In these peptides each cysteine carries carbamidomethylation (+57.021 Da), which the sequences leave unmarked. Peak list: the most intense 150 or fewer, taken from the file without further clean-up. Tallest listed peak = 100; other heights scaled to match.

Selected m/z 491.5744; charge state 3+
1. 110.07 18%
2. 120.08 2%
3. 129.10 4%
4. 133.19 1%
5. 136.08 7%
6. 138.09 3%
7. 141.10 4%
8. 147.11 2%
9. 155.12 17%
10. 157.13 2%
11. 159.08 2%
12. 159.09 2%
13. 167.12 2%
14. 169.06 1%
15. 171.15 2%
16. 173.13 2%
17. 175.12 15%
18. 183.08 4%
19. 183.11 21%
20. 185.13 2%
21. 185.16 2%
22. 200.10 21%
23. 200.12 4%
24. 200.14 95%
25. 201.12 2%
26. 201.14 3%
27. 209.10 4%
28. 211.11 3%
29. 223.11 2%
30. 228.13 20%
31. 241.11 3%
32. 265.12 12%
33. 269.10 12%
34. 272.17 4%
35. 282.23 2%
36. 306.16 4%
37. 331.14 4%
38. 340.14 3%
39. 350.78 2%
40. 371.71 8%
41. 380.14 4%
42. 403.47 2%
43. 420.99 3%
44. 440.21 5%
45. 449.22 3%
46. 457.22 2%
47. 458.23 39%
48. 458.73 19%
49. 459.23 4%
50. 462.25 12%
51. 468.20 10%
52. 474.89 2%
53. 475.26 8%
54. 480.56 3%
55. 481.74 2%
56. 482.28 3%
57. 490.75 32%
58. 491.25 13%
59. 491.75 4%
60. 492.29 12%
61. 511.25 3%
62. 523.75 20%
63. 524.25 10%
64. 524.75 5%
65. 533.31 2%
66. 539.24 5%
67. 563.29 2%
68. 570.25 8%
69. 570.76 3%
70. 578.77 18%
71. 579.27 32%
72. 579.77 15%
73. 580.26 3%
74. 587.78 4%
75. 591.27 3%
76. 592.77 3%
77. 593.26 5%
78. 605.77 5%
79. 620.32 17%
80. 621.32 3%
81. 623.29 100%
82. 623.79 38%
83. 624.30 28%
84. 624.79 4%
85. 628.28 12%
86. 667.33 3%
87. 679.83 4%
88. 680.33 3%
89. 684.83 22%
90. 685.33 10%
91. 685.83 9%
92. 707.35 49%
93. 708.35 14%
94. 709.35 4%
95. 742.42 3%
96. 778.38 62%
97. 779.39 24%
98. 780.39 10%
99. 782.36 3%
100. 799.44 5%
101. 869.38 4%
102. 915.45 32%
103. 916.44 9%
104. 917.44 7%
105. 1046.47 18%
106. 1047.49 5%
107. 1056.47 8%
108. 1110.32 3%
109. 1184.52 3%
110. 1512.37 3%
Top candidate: NLAQMHASGTGVMR (almost certain)
Modified residues: none; Elemental formula: C59H101N21O19S2; From protein: Protein sel-1 homolog 1 (SEL1L, Q9UBV2); Position in protein: 524-537; Neutral mass: 1471.701 Da; Residues the ladder does not order: G9-T10, G11-V12
Annotation: 623.29 (y12(2+)) | 200.14 (a2) | 778.38 (y8) | 707.35 (y7) | 458.23 (y9(2+)) | 623.79 (y12(2+) 13C) | 579.27 (y11-NH3(2+)) | 915.45 (y9) | 624.30 (y12(2+) 13C2) | 779.39 (y8 13C) | 200.10 (int(AQ)) | 228.13 (b2) | 523.75 (y10(2+)) | 458.73 (y9(2+) 13C) | 578.77 (y11-H2O(2+)) | 1046.47 (y10) | 110.07 (imm(H)) | 620.32 (y6) | 579.77 (y11-NH3(2+) 13C) | 175.12 (y1) | 462.25 (y4) | 269.10 (int(MH)) | 524.25 (y10(2+) 13C) | 468.20 (int(AQMH)) | 780.39 (y8 13C2) | 916.44 (y9 13C) | 524.75 (y10(2+) 13C2) | 209.10 (int(HA)) | 624.79 (y12(2+) 13C3) | 306.16 (y2) | 679.83 (y13(2+)) | 459.23 (y9(2+) 13C2) | 331.14 (int(AQM)) | 587.78 (y11(2+)) | 621.32 (y6 13C) | 201.14 (a2 13C) | 449.22 (y9-H2O(2+)) | 340.14 (int(MHA)) | 211.11 (b2-NH3) | 241.11 (int(MH-CO)) | 680.33 (y13(2+) 13C) | 157.13 (int(LA-CO)) | 185.13 (int(LA)) | 159.08 (int(AS))

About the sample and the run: Organism(s): Homo sapiens. The technique used to fragment the peptides was HCD.